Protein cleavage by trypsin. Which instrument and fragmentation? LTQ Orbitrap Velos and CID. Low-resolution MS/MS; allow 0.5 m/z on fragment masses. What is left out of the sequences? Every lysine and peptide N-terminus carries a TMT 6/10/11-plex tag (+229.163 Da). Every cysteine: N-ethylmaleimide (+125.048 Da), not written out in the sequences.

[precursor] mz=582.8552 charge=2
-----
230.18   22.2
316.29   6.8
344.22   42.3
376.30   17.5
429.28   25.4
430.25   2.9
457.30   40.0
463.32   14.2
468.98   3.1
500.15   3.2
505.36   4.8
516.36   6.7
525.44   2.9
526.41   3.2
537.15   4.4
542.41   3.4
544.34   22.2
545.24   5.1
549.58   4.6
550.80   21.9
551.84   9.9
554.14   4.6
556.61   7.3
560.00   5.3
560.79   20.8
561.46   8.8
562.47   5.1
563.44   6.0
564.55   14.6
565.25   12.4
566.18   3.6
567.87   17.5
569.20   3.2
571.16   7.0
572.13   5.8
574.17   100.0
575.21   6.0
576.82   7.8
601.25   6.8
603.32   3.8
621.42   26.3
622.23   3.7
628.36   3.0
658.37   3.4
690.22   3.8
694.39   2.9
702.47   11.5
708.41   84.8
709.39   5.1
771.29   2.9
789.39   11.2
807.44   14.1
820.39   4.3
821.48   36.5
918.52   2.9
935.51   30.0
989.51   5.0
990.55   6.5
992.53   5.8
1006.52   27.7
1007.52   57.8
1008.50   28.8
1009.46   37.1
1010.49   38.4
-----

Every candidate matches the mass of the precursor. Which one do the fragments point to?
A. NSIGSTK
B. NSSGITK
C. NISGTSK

C, i.e. NISGTSK.

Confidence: 99%
Interpreted peaks: a1 at 316.29; b1 at 344.22; y1 at 376.30; a2 at 429.28; b2 at 457.30; y2 at 463.32; a3 at 516.36; b3-H2O at 526.41; b3 at 544.34; b3 isotope at 545.24; y3 at 564.55; prec-H2O++ at 574.17; b4 at 601.25; y4-H2O at 603.32; y4 at 621.42; y4 isotope at 622.23; b5 at 702.47; y5 at 708.41; y5 isotope at 709.39; b6 at 789.39; y6 at 821.48